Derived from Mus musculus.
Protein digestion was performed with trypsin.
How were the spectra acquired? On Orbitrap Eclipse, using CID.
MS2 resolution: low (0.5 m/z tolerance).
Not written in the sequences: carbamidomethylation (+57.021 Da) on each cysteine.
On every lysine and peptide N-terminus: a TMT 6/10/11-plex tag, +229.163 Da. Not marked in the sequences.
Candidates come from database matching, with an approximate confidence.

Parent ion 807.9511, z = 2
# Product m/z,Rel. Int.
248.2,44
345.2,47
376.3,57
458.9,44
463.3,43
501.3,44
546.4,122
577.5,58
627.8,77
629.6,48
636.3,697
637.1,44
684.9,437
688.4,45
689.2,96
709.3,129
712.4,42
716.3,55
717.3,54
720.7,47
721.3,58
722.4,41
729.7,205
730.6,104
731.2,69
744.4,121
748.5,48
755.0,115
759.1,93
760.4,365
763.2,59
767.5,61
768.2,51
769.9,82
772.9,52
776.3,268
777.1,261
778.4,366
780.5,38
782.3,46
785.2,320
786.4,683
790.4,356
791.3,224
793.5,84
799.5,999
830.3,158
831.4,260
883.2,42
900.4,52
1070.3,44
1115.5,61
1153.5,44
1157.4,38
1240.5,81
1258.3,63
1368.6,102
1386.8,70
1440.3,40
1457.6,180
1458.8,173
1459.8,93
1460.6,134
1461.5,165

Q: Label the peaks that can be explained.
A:
ion	m/z
y1 +K	376.3
y2 +S	463.3
y5 +PPQ	785.2
y9²⁺	636.3
b1 +D	345.2
b2 +R	501.3
b4 +SQ	716.3
b5 +N	830.3
y5-H2O	767.5

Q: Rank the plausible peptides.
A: DRSQNPPQSK
Chance of being right: 0.99
Next best: n/a

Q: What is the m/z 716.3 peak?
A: The peak at m/z 716.3 is b4: the first 4 residues (DRSQ), charge 1+.